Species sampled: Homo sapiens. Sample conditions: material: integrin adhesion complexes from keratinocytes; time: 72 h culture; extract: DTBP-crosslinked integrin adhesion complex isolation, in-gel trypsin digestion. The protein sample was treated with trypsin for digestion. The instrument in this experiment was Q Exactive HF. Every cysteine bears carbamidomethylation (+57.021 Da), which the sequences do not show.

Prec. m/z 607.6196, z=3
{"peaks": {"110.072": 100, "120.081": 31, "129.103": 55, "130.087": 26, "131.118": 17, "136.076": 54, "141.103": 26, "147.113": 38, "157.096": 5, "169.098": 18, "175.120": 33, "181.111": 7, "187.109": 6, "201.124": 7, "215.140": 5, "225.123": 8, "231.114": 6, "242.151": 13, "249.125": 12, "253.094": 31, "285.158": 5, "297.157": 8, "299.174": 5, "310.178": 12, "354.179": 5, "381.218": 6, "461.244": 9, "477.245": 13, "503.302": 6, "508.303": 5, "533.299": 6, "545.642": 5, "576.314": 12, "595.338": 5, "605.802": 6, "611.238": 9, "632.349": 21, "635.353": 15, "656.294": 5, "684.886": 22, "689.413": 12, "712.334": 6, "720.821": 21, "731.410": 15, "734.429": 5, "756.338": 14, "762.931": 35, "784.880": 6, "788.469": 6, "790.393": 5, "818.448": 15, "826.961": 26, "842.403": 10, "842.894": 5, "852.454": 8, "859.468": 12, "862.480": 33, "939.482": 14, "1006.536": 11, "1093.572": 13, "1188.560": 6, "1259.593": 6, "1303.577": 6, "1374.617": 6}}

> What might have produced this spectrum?
HDGSVDFNRPWEAYK, near certain

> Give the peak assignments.
- Imm-H, 110.07
- Imm-F, 120.08
- y1-H2O, 129.10
- y1-NH3, 130.09
- Imm-Y, 136.08
- y1, 147.11
- b2, 253.09
- y2, 310.18
- y3, 381.22
- y9^2, 605.80
- b6, 611.24
- b11^2, 656.29
- b12^2, 720.82
- b13^2, 756.34
- y13^2, 784.88
- y14^2, 842.40

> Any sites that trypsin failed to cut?
No.

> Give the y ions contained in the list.
y1, y2, y3, y9, y13 and y14.